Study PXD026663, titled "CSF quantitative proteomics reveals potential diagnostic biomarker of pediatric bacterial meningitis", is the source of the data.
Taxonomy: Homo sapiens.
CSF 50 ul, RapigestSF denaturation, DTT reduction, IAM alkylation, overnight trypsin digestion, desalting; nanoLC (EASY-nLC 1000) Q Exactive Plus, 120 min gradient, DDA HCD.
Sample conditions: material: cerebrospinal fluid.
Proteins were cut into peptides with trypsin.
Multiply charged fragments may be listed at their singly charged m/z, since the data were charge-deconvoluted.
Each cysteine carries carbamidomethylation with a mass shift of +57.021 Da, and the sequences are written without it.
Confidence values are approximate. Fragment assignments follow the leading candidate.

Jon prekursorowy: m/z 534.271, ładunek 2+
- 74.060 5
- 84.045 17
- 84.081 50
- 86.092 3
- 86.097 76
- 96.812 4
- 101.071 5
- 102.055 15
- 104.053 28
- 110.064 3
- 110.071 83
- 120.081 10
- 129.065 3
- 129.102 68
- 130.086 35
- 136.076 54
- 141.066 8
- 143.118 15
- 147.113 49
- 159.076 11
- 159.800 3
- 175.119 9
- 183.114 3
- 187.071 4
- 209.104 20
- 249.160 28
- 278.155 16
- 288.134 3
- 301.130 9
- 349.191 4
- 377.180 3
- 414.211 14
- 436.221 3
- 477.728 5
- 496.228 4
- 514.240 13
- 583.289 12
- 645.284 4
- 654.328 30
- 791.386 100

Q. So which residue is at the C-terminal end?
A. K, that is, lysine.

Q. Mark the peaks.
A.
m/z 147.113: y1
m/z 278.155: y2
m/z 349.191: y3
m/z 436.221: y4
m/z 583.289: y5
m/z 654.328: y6
m/z 791.386: y7
m/z 477.728: y8++
m/z 414.211: b3
m/z 129.102: y1-H2O
m/z 130.086: y1-NH3
m/z 249.160: a2
m/z 141.066: int(SA-H2O)
m/z 159.076: int(SA)
m/z 209.104: int(HA)
m/z 301.130: int(YH)
m/z 377.180: int(AFSA)
m/z 84.081: imm. K-NH3
m/z 86.097: imm. L/I
m/z 104.053: imm. M
m/z 110.071: imm. H
m/z 120.081: imm. F
m/z 136.076: imm. Y

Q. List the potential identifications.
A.
#1 LYHAFSAMK: 99%

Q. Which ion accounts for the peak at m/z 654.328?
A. The ion at m/z 654.328 is y6, corresponding to the last 6 residues (AFSAMK), charge 1+.